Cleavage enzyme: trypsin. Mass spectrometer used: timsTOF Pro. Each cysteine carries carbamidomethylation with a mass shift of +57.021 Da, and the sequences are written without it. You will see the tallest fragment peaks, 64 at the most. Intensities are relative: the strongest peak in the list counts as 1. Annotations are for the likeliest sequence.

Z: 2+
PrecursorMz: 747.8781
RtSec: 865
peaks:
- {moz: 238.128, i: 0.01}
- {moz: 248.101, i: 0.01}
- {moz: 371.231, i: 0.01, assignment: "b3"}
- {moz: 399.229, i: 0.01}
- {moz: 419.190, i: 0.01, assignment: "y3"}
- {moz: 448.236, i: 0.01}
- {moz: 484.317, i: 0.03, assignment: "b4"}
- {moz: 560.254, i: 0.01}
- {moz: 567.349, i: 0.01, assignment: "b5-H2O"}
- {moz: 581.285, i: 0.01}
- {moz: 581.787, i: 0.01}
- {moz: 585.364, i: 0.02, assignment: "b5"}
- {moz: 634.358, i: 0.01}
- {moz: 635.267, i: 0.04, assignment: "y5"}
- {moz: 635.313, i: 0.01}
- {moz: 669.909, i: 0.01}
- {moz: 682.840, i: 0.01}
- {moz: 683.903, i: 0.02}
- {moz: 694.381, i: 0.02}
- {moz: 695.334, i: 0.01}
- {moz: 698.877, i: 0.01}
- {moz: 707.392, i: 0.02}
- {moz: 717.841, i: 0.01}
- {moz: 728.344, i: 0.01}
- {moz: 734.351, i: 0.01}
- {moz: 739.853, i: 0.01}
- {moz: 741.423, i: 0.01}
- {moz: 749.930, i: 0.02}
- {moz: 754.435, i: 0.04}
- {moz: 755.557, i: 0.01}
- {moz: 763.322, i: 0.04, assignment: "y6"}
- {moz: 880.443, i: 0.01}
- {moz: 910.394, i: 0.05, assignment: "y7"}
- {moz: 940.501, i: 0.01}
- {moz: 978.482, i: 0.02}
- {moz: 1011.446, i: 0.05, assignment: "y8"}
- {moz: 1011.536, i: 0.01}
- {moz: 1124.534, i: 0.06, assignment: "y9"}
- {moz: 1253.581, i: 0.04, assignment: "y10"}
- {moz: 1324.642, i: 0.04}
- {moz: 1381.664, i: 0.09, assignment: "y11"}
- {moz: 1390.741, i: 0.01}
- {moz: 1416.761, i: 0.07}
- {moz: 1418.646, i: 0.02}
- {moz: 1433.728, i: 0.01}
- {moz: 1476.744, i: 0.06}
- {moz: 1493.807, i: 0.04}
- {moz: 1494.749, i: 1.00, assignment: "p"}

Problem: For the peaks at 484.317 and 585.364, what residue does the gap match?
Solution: The observed gap, 101.047, agrees with the residue mass of threonine (T), 101.048.

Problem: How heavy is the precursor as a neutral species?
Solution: Evaluating 2 × (m/z − 1.00728) gives 1493.742 Da.

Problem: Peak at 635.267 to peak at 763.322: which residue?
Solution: The gap amounts to 128.055; the matching residue is glutamine (Q) at residue mass 128.059.

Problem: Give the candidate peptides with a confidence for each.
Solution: IKELTFQSEEDR (confidence 99%)